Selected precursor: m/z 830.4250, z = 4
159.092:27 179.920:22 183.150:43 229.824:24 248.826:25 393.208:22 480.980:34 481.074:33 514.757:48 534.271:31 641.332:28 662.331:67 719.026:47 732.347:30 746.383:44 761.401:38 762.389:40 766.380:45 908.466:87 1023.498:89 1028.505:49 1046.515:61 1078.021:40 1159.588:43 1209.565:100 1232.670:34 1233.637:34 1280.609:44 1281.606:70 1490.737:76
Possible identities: {"KQDATSTINSIASNVIGQPLAWDFVQSNWK": 0.90}
PTMs: none; Precursor error: +0.9 ppm; Matched intensity: 57%; Bonds covered: 11 of 29; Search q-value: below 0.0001; Order taken from the database: K1-T7, I8-S10, A12-Q18, P19-L20, S27-K30
Explained peaks:
159.092: W immonium
514.757: b10-H2O++
534.271: y4
662.331: y5
732.347: b7
761.401: y6
908.466: y7
1023.498: y8
1028.505: b10-H2O
1046.515: b10
1159.588: b11
1209.565: y9
1280.609: y10
1490.737: y12

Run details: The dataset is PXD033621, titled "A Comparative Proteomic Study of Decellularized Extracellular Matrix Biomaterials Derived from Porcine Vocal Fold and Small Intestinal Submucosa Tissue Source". The sample was obtained from Sus scrofa. The sample: material: vocal fold; treatment: decellularized. Enzyme: trypsin. Instrument for these spectra: Orbitrap Fusion.